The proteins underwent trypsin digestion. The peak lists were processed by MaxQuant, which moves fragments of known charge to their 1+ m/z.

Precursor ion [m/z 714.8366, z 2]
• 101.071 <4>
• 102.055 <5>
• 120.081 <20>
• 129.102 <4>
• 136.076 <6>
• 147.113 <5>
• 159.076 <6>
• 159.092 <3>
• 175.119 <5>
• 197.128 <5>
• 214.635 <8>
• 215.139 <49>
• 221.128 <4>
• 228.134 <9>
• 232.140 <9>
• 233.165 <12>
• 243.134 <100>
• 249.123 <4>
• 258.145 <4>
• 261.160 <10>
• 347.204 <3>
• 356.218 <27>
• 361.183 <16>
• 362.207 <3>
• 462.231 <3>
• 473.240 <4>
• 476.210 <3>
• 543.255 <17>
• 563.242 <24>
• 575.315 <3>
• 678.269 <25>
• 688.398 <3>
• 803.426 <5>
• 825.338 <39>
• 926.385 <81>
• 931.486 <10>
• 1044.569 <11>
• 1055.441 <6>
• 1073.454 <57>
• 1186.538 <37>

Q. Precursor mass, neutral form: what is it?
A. That works out to 1427.659 Da: (m/z − 1.00728) × 2.

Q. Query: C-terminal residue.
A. R = arginine.

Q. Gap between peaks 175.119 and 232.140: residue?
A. The gap amounts to 57.021; the matching residue is glycine (G) at residue mass 57.021.

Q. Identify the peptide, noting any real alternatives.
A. LELFTFDSDEGR
Match confidence: very strong, 99%
Next best: none

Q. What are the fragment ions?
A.
mz,ion
102.055,imm E
120.081,imm F
175.119,y1
215.139,a2
221.128,int(FT-28)
232.140,y2
233.165,int(LF-28)
243.134,b2
249.123,int(FT)
261.160,int(LF)
356.218,b3
361.183,y3
362.207,int(LFT)
476.210,y4
563.242,y5
678.269,y6
825.338,y7
926.385,y8
1055.441,y9-18
1073.454,y9
1186.538,y10

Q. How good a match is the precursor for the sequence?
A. Calculation gives m/z 714.8357, hence an error of +1.2 ppm.

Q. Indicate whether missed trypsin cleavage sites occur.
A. None were missed.

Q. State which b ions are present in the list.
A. b2 and b3.